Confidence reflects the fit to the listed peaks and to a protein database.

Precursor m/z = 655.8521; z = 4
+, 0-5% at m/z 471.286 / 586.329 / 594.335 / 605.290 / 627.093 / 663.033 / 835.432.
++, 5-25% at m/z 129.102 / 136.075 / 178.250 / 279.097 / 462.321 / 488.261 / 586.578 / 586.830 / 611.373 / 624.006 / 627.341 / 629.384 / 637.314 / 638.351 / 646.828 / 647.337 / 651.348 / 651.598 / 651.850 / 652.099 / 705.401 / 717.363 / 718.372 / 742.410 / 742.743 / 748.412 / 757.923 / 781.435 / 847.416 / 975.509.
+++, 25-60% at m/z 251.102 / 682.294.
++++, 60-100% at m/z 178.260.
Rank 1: DYVEKGTQGKIVDLVKELDRDTV, probable
Formula: C114H190N30O40
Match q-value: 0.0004
Protein match: Alpha-1-antitrypsin (SERPINA1, P01009)
Location: 183-205
Species: Homo sapiens
Precursor neutral mass: 2619.379 Da
Order not fixed by the main ion series: K5-K10, I11-V12, L14-V15, D19-V23
Peak labels: 605.290 y5, 718.372 y6, 847.416 y7, 975.509 y8, 488.261 y8++, 594.335 y10++, 651.850 y11++, 757.923 y13++, 705.401 y19+++, 748.412 y20+++, 781.435 y21+++, 586.329 y21++++, 627.093 y22++++, 279.097 b2, 717.363 b13++, 251.102 a2, 651.348 p-H2O++++, 651.598 p-NH3++++, 136.075 imm(Y), 586.578 y21++++ M+1, 586.830 y21++++ M+2, 627.341 y22++++ M+1

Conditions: Organism: Homo sapiens. Recorded for this sample: material: brain tumor tissue; clinical group: medulloblastoma; extract: HLA class II immunoprecipitation (Tü39 and L243). No digest: the peptides were measured without adding a protease. The spectra come from Orbitrap Fusion Lumos, and fragmentation was by HCD.